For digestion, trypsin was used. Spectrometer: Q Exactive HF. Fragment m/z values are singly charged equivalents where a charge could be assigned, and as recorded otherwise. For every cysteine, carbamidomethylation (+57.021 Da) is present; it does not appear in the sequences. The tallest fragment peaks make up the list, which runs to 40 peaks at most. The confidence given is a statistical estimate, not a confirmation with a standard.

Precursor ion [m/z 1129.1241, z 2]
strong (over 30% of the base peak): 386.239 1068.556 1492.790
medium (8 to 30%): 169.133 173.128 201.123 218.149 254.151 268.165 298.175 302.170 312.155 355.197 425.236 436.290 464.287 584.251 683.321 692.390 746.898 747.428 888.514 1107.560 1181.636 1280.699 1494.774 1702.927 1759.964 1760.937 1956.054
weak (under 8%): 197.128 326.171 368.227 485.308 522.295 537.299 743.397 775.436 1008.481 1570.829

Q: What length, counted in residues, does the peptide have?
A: 22 residues.

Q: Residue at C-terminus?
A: Lysine (K)

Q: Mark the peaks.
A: 1492.790 (y14) | 386.239 (y4) | 1068.556 (y10) | 1181.636 (y11) | 464.287 (int. PVGPL) | 254.151 (int. PVG) | 1956.054 (y19) | 1759.964 (y17) | 169.133 (int. PV-CO) | 1702.927 (y16) | 683.321 (int. PLDEEV) | 302.170 (b3) | 312.155 (int. PDV) | 173.128 (a2) | 584.251 (int. PLDEE) | 355.197 (int. TPVG) | 218.149 (y2) | 298.175 (int. TPV) | 425.236 (int. LPDV) | 746.898 (y14(2+)) | 201.123 (b2) | 268.165 (int. GPL) | 747.428 (b8-H2O) | 1280.699 (y12) | 368.227 (y4-H2O) | 197.128 (int. PV) | 485.308 (y5) | 537.299 (b6-H2O) | 743.397 (y7) | 326.171 (int. LPD) | 522.295 (int. PLPDV)

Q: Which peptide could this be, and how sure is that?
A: SITPVGPLPDVLPLDEEVPAAK
P(correct): 0.99

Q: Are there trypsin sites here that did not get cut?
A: There are none.

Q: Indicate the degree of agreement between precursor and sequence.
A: The m/z should be 1129.1199 in theory, so the error is +3.7 ppm.

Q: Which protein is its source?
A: GST C-terminal domain-containing protein (BJF96_g2439, A0A2J8DIH4), residues 322 to 343.